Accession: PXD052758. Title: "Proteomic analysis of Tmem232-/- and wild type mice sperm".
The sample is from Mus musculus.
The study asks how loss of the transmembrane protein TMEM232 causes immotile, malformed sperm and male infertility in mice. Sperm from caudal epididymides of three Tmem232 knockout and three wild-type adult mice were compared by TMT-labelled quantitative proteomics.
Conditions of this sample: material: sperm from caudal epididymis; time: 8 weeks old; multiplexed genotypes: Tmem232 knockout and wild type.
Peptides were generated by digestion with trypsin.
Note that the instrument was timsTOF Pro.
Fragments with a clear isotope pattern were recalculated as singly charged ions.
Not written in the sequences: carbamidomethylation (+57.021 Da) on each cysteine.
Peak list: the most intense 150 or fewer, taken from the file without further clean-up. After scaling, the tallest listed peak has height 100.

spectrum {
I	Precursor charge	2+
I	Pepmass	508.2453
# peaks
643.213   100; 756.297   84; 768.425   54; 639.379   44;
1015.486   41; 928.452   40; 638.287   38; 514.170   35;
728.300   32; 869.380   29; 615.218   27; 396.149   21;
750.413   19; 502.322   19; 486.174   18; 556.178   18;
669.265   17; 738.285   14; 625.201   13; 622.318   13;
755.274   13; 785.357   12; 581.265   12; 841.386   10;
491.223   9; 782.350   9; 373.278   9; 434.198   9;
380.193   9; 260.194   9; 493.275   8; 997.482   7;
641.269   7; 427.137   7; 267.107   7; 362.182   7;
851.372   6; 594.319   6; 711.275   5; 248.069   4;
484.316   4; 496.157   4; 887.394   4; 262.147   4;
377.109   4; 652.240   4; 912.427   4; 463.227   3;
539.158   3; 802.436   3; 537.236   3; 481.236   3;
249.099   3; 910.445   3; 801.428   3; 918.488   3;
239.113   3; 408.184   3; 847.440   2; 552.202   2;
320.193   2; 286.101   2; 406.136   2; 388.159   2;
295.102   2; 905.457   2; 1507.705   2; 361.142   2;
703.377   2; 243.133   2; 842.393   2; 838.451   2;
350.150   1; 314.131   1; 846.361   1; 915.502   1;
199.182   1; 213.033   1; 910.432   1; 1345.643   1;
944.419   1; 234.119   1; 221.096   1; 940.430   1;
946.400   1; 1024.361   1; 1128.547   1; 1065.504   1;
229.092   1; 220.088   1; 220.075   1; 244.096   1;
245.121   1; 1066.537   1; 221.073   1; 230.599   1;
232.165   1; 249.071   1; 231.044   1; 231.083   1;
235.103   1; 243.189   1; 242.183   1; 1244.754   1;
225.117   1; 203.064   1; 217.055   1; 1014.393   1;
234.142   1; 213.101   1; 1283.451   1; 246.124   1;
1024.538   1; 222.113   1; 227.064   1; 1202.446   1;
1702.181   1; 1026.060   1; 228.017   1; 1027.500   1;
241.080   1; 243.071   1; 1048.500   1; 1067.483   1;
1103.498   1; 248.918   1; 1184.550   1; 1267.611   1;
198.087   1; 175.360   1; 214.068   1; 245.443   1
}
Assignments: a2 = 220.075; internal EH-CO = 239.113; internal EL = 243.133; b2 = 248.069; b2 M+1 = 249.071; internal EH-H2O = 249.099; y2 = 260.194; internal EH = 267.107; y5++ = 320.193; internal HEL-H2O = 362.182; y3 = 373.278; b3 = 377.109; internal HEL = 380.193; internal EHE = 396.149; internal CEH = 427.137; y4-H2O = 484.316; a4 = 486.174; internal HELL = 493.275; b4-H2O = 496.157; y4 = 502.322; b4 = 514.170; internal CEHE = 556.178; a5 = 615.218; b5-H2O = 625.201; y5 = 639.379; b5 = 643.213; a6 = 728.300; b6-H2O = 738.285; y6-H2O = 750.413; b6 = 756.297; y6 = 768.425; a7 = 841.386; a7 M+1 = 842.393; b7-H2O = 851.372; b7 = 869.380; y7-H2O = 910.445; y7 = 928.452; parent = 1015.486
Assignment: SCEHELLK, probability 0.99
Calculated monoisotopic mass: 1014.4804 Da
From protein: Cysteine-rich secretory protein 1 (Crisp1, Q03401)
Residues: 223-230
Organism: Mus musculus
Precursor neutral mass: 1014.476 Da
Cleavage: one end was not made by the enzyme